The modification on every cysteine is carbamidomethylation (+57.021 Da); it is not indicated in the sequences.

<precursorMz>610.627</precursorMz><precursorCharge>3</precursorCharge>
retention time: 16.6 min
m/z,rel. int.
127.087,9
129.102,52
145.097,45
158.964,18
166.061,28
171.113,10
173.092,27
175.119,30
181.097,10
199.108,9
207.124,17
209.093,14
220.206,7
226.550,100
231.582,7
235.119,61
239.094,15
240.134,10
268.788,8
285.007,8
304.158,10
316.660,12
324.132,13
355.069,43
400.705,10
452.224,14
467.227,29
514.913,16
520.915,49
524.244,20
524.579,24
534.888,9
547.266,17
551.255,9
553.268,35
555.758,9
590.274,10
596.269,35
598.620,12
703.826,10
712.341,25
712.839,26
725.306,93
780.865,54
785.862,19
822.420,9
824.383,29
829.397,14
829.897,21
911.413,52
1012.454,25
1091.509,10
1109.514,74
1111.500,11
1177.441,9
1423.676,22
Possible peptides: {"ATPHGEKPTSVEEYER": "99%"}
Formula: C78H120N22O29
Theoretical neutral mass: 1828.8592 Da
Bonds covered: 11 of 15
From protein: TauD/TfdA-like domain-containing protein (FOMPIDRAFT_1059637, S8FU14)
Position in protein: 354-369
Interpreted peaks: 175.119 (y1), 467.227 (y3), 596.269 (y4), 725.306 (y5), 824.383 (y6), 911.413 (y7), 1012.454 (y8), 1109.514 (y9), 1423.676 (y12), 712.341 (y12²⁺), 780.865 (y13²⁺), 520.915 (y13³⁺), 829.397 (y14²⁺), 553.268 (y14³⁺), 173.092 (b2), 1091.509 (y9-H2O), 703.826 (y12-NH3²⁺), 400.705 (b8-H2O²⁺), 145.097 (a2), 171.113 (internal TP-CO), 181.097 (internal TP-H2O), 199.108 (internal TP), 207.124 (internal PH-CO), 235.119 (internal PH), 324.132 (internal HGE), 452.224 (internal HGEK), 712.839 (y12²⁺ isotope), 829.897 (y14²⁺ isotope)

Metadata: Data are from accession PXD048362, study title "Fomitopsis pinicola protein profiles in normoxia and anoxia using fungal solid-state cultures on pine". Sample: Fomitopsis pinicola. Protease for the digest: trypsin. Acquired on Orbitrap Exploris 480.